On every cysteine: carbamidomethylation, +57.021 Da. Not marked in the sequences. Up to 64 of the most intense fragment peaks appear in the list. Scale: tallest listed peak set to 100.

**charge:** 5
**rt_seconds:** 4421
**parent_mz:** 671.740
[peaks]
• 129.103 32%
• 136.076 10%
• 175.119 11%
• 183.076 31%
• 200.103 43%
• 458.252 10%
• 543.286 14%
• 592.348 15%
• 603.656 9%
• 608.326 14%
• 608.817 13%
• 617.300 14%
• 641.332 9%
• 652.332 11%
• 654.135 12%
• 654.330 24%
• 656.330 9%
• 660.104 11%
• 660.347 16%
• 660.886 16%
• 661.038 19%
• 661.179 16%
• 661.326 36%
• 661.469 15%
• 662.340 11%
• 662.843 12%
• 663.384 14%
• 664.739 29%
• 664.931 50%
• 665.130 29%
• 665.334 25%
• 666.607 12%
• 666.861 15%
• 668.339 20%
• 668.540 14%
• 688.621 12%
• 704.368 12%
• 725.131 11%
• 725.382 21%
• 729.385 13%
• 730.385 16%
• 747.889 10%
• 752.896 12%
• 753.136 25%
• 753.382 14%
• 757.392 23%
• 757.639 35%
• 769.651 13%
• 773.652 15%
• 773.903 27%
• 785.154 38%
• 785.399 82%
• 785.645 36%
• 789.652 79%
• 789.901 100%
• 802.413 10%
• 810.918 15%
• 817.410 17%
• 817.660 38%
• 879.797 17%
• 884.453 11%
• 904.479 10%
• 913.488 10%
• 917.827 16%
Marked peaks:
b2: 200.10
b2-NH3: 183.08
prec-NH3^5: 668.34
y22+++: 879.80
y6: 730.39
y14++: 810.92
y5: 617.30
prec-NH3^5 isotope: 668.54
y11++: 608.33
y13++: 729.39
y15++: 884.45
y1: 175.12
y8++: 458.25
imm. Y: 136.08
y14-NH3++: 802.41
Top hit: AQEEM[Oxidation]ISELRQQKFYLETQAGKLEAQNR
Certainty: 90%
Modifications: oxidation on M5
Intensity explained: 18%
Bonds covered: 10 of 27
Source protein: Citron Rho-interacting kinase (CIT, O14578)
Residues: 804-831
Measured neutral mass: 3353.664 Da
Residues whose order the peaks leave open: A1-Q2, E3-I6, S7-K13, L16-E17, T18-A20, G21-K22, E24-N27

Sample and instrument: This one is from Homo sapiens. enzyme=trypsin. Fragmentation was carried out by HCD.